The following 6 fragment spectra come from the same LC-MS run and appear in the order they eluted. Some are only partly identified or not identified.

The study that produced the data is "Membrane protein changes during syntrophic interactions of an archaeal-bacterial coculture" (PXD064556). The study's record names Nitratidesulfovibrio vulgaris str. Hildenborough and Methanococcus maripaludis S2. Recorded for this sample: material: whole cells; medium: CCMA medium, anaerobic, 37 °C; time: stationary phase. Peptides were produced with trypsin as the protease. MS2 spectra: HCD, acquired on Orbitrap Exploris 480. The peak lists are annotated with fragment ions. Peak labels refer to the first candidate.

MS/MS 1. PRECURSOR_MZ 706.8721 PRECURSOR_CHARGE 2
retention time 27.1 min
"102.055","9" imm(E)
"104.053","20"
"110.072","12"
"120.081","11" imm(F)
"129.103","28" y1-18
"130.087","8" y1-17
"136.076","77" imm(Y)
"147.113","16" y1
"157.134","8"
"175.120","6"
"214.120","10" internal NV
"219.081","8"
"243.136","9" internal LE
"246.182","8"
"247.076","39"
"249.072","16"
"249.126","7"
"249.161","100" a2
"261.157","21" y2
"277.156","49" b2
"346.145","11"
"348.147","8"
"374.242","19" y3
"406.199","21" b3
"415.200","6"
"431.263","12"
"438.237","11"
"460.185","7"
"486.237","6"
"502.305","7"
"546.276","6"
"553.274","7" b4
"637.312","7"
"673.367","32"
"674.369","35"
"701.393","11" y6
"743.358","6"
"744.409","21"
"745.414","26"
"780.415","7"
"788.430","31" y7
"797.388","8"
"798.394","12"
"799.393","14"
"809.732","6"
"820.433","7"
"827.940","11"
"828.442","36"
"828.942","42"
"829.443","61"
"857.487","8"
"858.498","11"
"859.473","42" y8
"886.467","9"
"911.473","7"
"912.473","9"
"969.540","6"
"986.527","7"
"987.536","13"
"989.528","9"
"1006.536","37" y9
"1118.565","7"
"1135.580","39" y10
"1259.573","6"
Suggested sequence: YLEFASNNVINK selected as M+1
Confidence: secure
Also possible: none close
Calculated mass: 1410.7143 Da; Backbone bonds with an ion: 8 of 11

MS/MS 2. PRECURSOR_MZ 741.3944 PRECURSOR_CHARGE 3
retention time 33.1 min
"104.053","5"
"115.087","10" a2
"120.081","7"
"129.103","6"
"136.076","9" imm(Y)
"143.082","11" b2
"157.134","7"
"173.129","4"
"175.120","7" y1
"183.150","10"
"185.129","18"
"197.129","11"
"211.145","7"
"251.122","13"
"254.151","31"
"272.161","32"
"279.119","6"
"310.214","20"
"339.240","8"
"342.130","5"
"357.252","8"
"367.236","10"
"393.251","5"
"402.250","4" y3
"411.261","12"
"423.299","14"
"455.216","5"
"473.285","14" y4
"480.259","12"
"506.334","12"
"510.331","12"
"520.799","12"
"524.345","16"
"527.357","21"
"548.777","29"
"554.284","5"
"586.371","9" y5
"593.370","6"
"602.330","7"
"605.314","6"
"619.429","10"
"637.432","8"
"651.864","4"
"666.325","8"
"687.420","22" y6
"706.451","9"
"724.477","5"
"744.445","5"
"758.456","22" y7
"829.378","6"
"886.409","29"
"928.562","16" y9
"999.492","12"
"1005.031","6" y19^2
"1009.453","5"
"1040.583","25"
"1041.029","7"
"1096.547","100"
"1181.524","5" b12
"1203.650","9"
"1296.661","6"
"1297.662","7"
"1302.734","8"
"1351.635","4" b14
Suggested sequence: AAASN(+0.98)GVHPDPYLGLATIAVQR
Confidence: favoured
Also possible: none close

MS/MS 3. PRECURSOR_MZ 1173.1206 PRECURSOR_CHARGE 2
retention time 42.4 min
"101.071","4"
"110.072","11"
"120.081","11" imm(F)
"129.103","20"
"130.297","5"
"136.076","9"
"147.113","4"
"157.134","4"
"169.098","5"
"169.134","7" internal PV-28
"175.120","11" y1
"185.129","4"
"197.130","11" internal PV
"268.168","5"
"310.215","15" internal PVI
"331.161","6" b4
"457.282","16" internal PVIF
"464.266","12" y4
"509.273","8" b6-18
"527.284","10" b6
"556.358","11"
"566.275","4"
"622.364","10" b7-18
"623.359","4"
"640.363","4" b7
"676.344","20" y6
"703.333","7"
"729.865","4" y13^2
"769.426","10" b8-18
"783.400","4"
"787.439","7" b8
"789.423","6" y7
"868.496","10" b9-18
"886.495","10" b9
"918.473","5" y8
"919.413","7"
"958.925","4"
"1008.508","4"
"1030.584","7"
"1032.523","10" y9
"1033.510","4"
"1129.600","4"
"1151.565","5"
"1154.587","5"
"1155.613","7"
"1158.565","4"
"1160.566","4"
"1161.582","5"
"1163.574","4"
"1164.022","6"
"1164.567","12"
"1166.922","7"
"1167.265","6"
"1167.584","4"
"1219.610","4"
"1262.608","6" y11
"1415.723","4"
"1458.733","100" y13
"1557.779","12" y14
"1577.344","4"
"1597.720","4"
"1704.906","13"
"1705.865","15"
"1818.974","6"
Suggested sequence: ATGTPVIFVPVTENEIPDAFAR selected as M+1
Confidence: secure
Also possible: none close
Calculated mass: 2343.2111 Da; Backbone bonds with an ion: 12 of 21

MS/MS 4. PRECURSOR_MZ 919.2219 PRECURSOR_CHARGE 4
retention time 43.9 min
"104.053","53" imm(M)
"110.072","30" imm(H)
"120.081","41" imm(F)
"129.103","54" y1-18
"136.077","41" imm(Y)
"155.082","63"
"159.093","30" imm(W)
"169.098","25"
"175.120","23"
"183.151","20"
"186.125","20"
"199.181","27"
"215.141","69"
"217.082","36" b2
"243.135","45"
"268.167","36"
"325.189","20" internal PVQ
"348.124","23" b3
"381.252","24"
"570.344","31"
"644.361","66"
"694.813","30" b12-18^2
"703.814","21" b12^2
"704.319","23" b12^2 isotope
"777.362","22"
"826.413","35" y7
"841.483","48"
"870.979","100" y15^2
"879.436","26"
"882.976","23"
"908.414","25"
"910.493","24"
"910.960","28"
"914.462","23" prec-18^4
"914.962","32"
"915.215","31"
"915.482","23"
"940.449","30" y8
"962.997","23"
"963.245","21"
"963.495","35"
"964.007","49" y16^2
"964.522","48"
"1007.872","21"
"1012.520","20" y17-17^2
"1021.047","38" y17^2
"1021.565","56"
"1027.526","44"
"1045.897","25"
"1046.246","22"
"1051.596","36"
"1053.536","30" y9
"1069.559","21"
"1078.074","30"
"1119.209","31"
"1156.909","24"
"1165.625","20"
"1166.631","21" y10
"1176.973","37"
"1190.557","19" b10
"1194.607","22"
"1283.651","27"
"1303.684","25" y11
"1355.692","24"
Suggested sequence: SEMLQNKETESELLNWPVQLHLLNPNASYFK selected as M+1
Confidence: uncertain
Also possible: SEMLQNKETESELLNWPVQLHILNPNASYFK selected as M+1 [uncertain]; SEMLQNKETESELLN(+0.98)WPVQLHLLNPNASYFK [outside chance]

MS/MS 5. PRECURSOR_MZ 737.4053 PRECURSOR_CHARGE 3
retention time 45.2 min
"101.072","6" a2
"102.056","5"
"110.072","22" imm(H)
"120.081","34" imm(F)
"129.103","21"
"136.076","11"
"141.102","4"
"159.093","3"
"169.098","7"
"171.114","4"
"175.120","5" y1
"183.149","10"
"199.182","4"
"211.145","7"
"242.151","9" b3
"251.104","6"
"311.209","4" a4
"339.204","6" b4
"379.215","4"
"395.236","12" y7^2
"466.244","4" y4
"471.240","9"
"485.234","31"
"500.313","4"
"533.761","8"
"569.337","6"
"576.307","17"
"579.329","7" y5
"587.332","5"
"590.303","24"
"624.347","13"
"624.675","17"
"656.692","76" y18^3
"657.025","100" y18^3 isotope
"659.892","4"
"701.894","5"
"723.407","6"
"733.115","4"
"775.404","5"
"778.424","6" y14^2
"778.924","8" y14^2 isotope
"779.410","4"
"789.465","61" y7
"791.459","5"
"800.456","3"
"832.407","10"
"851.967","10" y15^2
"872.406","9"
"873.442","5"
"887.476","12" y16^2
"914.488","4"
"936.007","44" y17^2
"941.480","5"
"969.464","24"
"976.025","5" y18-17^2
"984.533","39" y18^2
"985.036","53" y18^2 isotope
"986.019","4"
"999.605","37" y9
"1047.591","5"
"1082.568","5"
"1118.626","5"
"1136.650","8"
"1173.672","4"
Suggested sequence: AGLPPAFSQGFHPLPLLSFGR selected as M+1
Confidence: secure
Also possible: none close
Calculated mass: 2208.1844 Da; Backbone bonds with an ion: 10 of 20

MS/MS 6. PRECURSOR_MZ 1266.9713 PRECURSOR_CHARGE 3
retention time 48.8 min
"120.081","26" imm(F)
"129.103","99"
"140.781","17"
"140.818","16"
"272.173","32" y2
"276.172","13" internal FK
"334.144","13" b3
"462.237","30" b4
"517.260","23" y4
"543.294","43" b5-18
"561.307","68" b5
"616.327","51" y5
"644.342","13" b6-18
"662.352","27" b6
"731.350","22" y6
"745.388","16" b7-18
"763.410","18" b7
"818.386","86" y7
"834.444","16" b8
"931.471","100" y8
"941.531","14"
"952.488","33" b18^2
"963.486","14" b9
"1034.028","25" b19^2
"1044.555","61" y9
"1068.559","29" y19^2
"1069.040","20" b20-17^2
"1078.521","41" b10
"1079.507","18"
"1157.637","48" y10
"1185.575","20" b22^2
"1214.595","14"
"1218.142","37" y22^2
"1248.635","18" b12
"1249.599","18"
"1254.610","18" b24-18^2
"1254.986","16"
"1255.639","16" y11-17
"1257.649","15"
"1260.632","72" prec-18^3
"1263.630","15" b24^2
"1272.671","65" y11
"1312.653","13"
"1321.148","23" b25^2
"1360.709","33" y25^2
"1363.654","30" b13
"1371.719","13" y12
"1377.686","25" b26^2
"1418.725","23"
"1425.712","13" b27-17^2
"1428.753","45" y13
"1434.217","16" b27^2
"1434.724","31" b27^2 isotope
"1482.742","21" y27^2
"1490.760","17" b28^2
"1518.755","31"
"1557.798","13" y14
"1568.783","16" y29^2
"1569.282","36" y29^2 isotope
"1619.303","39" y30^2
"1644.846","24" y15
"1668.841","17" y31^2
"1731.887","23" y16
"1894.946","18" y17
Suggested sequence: EGFKVTTAEDGLDGLEKLYSSEGVDLIISDVNMPR selected as M+1
Confidence: secure
Also possible: none close
Calculated mass: 3796.8717 Da; Backbone bonds with an ion: 26 of 34